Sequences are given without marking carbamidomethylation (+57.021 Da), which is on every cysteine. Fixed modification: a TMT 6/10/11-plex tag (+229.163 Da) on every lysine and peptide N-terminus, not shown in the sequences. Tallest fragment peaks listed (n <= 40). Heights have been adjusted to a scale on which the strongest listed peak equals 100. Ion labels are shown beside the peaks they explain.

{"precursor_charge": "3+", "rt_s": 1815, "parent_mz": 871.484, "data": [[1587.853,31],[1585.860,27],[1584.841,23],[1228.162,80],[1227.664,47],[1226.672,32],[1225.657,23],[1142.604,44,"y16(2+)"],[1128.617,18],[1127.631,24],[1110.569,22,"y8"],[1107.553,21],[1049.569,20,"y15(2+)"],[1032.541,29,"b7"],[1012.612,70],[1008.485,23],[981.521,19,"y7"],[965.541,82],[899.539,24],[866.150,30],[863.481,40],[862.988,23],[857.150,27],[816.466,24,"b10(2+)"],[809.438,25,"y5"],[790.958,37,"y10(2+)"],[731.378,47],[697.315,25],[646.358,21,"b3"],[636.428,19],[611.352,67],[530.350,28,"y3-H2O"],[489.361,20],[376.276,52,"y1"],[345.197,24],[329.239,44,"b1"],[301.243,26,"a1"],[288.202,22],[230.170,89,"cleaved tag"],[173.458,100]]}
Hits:
1. VWMLTGDKLETATCTAK	high
Modified residues: only the fixed ones
Elemental formula: C107[13C]12H197N24[15N]3O33S2
Calculated monoisotopic mass: 2611.4322 Da
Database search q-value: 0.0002
Organism: Homo sapiens
Measured neutral mass: 2611.430 Da
Further peaks fit a co-eluting peptide: DTAVDYNVFLK [z=2] - 489.361 = y2, 636.428 = y3, 731.378 = b5, 1008.485 = b7, 1107.553 = b8, 1127.631 = y7

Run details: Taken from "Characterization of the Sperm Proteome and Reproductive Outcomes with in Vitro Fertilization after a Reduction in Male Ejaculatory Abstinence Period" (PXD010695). Sample from Homo sapiens. Conditions of this sample: material: sperm from semen; clinical group: normal. Protease for the digest: trypsin. Recorded with HCD fragmentation (instrument: Orbitrap Fusion).